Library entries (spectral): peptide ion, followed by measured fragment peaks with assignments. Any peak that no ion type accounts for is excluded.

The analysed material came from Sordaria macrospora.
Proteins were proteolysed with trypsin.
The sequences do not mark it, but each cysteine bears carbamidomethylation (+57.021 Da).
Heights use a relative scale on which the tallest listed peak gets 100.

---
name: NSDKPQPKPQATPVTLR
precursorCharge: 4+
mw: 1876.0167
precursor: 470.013
peak_list:
  - {mz: 174.087, intensity: 3, ion: "a(2)"}
  - {mz: 175.119, intensity: 7, ion: "y(1)"}
  - {mz: 187.144, intensity: 2, ion: "internal-TL-CO"}
  - {mz: 198.124, intensity: 3, ion: "internal-PQ-CO"}
  - {mz: 202.082, intensity: 4, ion: "b(2)"}
  - {mz: 215.138, intensity: 2, ion: "internal-TL"}
  - {mz: 226.118, intensity: 17, ion: "internal-PQ"}
  - {mz: 226.154, intensity: 7, ion: "internal-KP"}
  - {mz: 244.128, intensity: 1, ion: "internal-DK"}
  - {mz: 288.202, intensity: 3, ion: "y(2)"}
  - {mz: 297.155, intensity: 4, ion: "internal-PQA"}
  - {mz: 298.173, intensity: 1, ion: "internal-TPV"}
  - {mz: 317.109, intensity: 1, ion: "b(3)"}
  - {mz: 354.213, intensity: 1, ion: "internal-KPQ"}
  - {mz: 372.224, intensity: 1, ion: "y(3)-NH3"}
  - {mz: 389.250, intensity: 26, ion: "y(3)"}
  - {mz: 428.178, intensity: 2, ion: "b(4)-NH3"}
  - {mz: 451.264, intensity: 2, ion: "internal-KPQP"}
  - {mz: 488.318, intensity: 14, ion: "y(4)"}
  - {mz: 522.303, intensity: 6, ion: "internal-PKPQA"}
  - {mz: 568.341, intensity: 3, ion: "y(5)-NH3"}
  - {mz: 585.372, intensity: 100, ion: "y(5)"}
  - {mz: 587.796, intensity: 1, ion: "b(11)-NH3++"}
  - {mz: 595.353, intensity: 3, ion: "y(11)-H2O++"}
  - {mz: 623.350, intensity: 5, ion: "internal-PKPQAT"}
  - {mz: 653.288, intensity: 1, ion: "b(6)-NH3"}
  - {mz: 670.316, intensity: 2, ion: "b(6)"}
  - {mz: 676.373, intensity: 3, ion: "internal-PQPKPQ"}
  - {mz: 686.413, intensity: 3, ion: "y(6)"}
  - {mz: 757.456, intensity: 2, ion: "y(7)"}
  - {mz: 982.568, intensity: 12, ion: "y(9)"}
  - {mz: 1432.827, intensity: 10, ion: "y(13)"}
Conf.: confident, 99%

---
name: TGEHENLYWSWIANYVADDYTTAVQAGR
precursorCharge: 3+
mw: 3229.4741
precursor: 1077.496
peak_list:
  - {mz: 232.140, intensity: 6, ion: "y(2)"}
  - {mz: 250.119, intensity: 3, ion: "internal-NY-CO"}
  - {mz: 274.118, intensity: 5, ion: "internal-WS"}
  - {mz: 278.114, intensity: 4, ion: "internal-NY"}
  - {mz: 299.170, intensity: 4, ion: "internal-IAN"}
  - {mz: 303.177, intensity: 8, ion: "y(3)"}
  - {mz: 349.150, intensity: 10, ion: "internal-ANY"}
  - {mz: 377.179, intensity: 4, ion: "internal-NYV"}
  - {mz: 425.177, intensity: 2, ion: "b(4)"}
  - {mz: 431.238, intensity: 18, ion: "y(4)"}
  - {mz: 530.304, intensity: 12, ion: "y(5)"}
  - {mz: 554.217, intensity: 3, ion: "b(5)"}
  - {mz: 600.256, intensity: 2, ion: "b(10)-H2O++"}
  - {mz: 601.341, intensity: 10, ion: "y(6)"}
  - {mz: 668.263, intensity: 5, ion: "b(6)"}
  - {mz: 702.395, intensity: 13, ion: "y(7)"}
  - {mz: 763.336, intensity: 2, ion: "b(7)-H2O"}
  - {mz: 781.348, intensity: 13, ion: "b(7)"}
  - {mz: 803.435, intensity: 26, ion: "y(8)"}
  - {mz: 851.391, intensity: 2, ion: "b(14)++"}
  - {mz: 916.419, intensity: 2, ion: "a(8)"}
  - {mz: 926.391, intensity: 2, ion: "b(8)-H2O"}
  - {mz: 932.925, intensity: 9, ion: "b(15)++"}
  - {mz: 944.411, intensity: 29, ion: "b(8)"}
  - {mz: 966.501, intensity: 28, ion: "y(9)"}
  - {mz: 1081.524, intensity: 19, ion: "y(10)"}
  - {mz: 1130.491, intensity: 27, ion: "b(9)"}
  - {mz: 1178.535, intensity: 2, ion: "y(11)-H2O"}
  - {mz: 1196.553, intensity: 50, ion: "y(11)"}
  - {mz: 1199.503, intensity: 18, ion: "b(10)-H2O"}
  - {mz: 1217.524, intensity: 22, ion: "b(10)"}
  - {mz: 1267.592, intensity: 100, ion: "y(12)"}
  - {mz: 1348.637, intensity: 4, ion: "y(13)-H2O"}
  - {mz: 1366.661, intensity: 51, ion: "y(13)"}
  - {mz: 1375.603, intensity: 4, ion: "a(11)"}
  - {mz: 1385.592, intensity: 27, ion: "b(11)-H2O"}
  - {mz: 1403.605, intensity: 18, ion: "b(11)"}
  - {mz: 1516.694, intensity: 15, ion: "b(12)"}
  - {mz: 1626.737, intensity: 2, ion: "y(15)-NH3"}
  - {mz: 1643.771, intensity: 9, ion: "y(15)"}
  - {mz: 1684.746, intensity: 3, ion: "b(14)-NH3"}
  - {mz: 1714.805, intensity: 18, ion: "y(16)"}
Conf.: confident, 99%

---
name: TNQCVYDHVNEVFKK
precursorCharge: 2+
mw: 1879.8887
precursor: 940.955
peak_list:
  - {mz: 130.086, intensity: 9, ion: "y(1)-NH3"}
  - {mz: 147.113, intensity: 28, ion: "y(1)"}
  - {mz: 216.098, intensity: 40, ion: "b(2)"}
  - {mz: 243.110, intensity: 8, ion: "internal-NQ"}
  - {mz: 257.197, intensity: 11, ion: "y(2)-H2O"}
  - {mz: 275.208, intensity: 69, ion: "y(2)"}
  - {mz: 276.170, intensity: 66, ion: "internal-FK"}
  - {mz: 327.128, intensity: 11, ion: "b(3)-NH3"}
  - {mz: 343.158, intensity: 9, ion: "internal-VNE"}
  - {mz: 344.156, intensity: 39, ion: "b(3)"}
  - {mz: 388.166, intensity: 9, ion: "internal-QCV"}
  - {mz: 422.277, intensity: 52, ion: "y(3)"}
  - {mz: 487.155, intensity: 8, ion: "b(4)-NH3"}
  - {mz: 504.187, intensity: 44, ion: "b(4)"}
  - {mz: 521.342, intensity: 28, ion: "y(4)"}
  - {mz: 586.229, intensity: 10, ion: "b(5)-NH3"}
  - {mz: 603.257, intensity: 9, ion: "b(5)"}
  - {mz: 764.422, intensity: 49, ion: "y(6)"}
  - {mz: 863.499, intensity: 12, ion: "y(7)"}
  - {mz: 1000.560, intensity: 100, ion: "y(8)"}
  - {mz: 1018.390, intensity: 14, ion: "b(8)"}
  - {mz: 1261.635, intensity: 9, ion: "y(10)-NH3"}
  - {mz: 1278.660, intensity: 58, ion: "y(10)"}
  - {mz: 1360.561, intensity: 33, ion: "b(11)"}
  - {mz: 1377.695, intensity: 13, ion: "y(11)"}
  - {mz: 1442.587, intensity: 12, ion: "b(12)-NH3"}
  - {mz: 1459.616, intensity: 16, ion: "b(12)"}
  - {mz: 1648.792, intensity: 24, ion: "y(13)-NH3"}
Conf.: confident, 99%

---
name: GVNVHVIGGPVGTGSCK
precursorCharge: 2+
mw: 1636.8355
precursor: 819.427
peak_list:
  - {mz: 129.102, intensity: 14, ion: "a(2)"}
  - {mz: 130.086, intensity: 3, ion: "y(1)-NH3"}
  - {mz: 133.043, intensity: 3, ion: "imm(C(cam))"}
  - {mz: 147.113, intensity: 6, ion: "y(1)"}
  - {mz: 157.097, intensity: 9, ion: "b(2)"}
  - {mz: 209.140, intensity: 10, ion: "internal-VH-CO"}
  - {mz: 237.135, intensity: 22, ion: "internal-VH"}
  - {mz: 271.140, intensity: 50, ion: "b(3)"}
  - {mz: 307.143, intensity: 13, ion: "y(2)"}
  - {mz: 325.187, intensity: 3, ion: "internal-IGGP"}
  - {mz: 336.204, intensity: 4, ion: "internal-VHV"}
  - {mz: 342.214, intensity: 11, ion: "a(4)"}
  - {mz: 350.219, intensity: 4, ion: "internal-HVI"}
  - {mz: 351.178, intensity: 7, ion: "internal-NVH"}
  - {mz: 370.208, intensity: 13, ion: "b(4)"}
  - {mz: 394.175, intensity: 8, ion: "y(3)"}
  - {mz: 450.247, intensity: 6, ion: "internal-VNVH"}
  - {mz: 451.194, intensity: 17, ion: "y(4)"}
  - {mz: 479.273, intensity: 32, ion: "a(5)"}
  - {mz: 507.267, intensity: 57, ion: "b(5)"}
  - {mz: 552.242, intensity: 11, ion: "y(5)"}
  - {mz: 578.342, intensity: 22, ion: "a(6)"}
  - {mz: 606.336, intensity: 71, ion: "b(6)"}
  - {mz: 609.265, intensity: 40, ion: "y(6)"}
  - {mz: 634.825, intensity: 8, ion: "y(13)++"}
  - {mz: 719.418, intensity: 27, ion: "b(7)"}
  - {mz: 776.440, intensity: 8, ion: "b(8)"}
  - {mz: 805.383, intensity: 19, ion: "y(8)"}
  - {mz: 833.461, intensity: 6, ion: "b(9)"}
  - {mz: 862.410, intensity: 23, ion: "y(9)"}
  - {mz: 901.420, intensity: 5, ion: "y(10)-H2O"}
  - {mz: 919.430, intensity: 79, ion: "y(10)"}
  - {mz: 1014.507, intensity: 4, ion: "y(11)-H2O"}
  - {mz: 1015.495, intensity: 5, ion: "y(11)-NH3"}
  - {mz: 1029.584, intensity: 7, ion: "b(11)"}
  - {mz: 1030.587, intensity: 7, ion: "b(11) isotope"}
  - {mz: 1032.513, intensity: 100, ion: "y(11)"}
  - {mz: 1131.584, intensity: 49, ion: "y(12)"}
  - {mz: 1251.625, intensity: 5, ion: "y(13)-NH3"}
  - {mz: 1268.642, intensity: 15, ion: "y(13)"}
Conf.: confident, 99%